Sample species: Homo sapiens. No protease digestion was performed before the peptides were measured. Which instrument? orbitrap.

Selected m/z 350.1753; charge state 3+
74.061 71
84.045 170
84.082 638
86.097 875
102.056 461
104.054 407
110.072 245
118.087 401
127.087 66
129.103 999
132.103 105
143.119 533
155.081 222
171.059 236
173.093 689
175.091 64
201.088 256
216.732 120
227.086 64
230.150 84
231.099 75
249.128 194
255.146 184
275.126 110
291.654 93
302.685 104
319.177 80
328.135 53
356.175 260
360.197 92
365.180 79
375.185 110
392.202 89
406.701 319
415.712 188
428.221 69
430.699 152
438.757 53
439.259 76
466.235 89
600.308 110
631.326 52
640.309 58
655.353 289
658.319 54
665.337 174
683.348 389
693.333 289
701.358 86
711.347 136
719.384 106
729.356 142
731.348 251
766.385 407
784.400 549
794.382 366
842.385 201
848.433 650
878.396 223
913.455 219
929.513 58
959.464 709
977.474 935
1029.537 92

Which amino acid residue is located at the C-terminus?
V, that is, valine.

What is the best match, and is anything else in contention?
#1 AEEDRKAMV (firm)

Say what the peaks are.
84.045 = imm(E-H2O); 84.082 = imm(K-NH3); 102.056 = imm(E); 104.054 = imm(M); 118.087 = y_1; 173.093 = a_2; 201.088 = b_2; 249.128 = y_2; 302.685 = y_5^2+; 356.175 = b_6-H2O^2+; 360.197 = y_6^2+; 365.180 = b_6^2+; 415.712 = y_7-H2O^2+; 701.358 = a_6; 711.347 = b_6-H2O; 719.384 = y_6; 729.356 = b_6; 848.433 = y_7; 959.464 = y_8-H2O; 977.474 = y_8

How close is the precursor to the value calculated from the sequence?
The deviation from the calculated m/z of 350.1746 is +2.1 ppm.

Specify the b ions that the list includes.
b2 and b6.

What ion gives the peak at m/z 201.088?
m/z 201.088 is identified as b_2, representing the first 2 residues (AE), charge 1+.

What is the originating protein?
Pre-mRNA-splicing factor ATP-dependent RNA helicase DHX16 (DHX16, O60231), residues 215 to 223.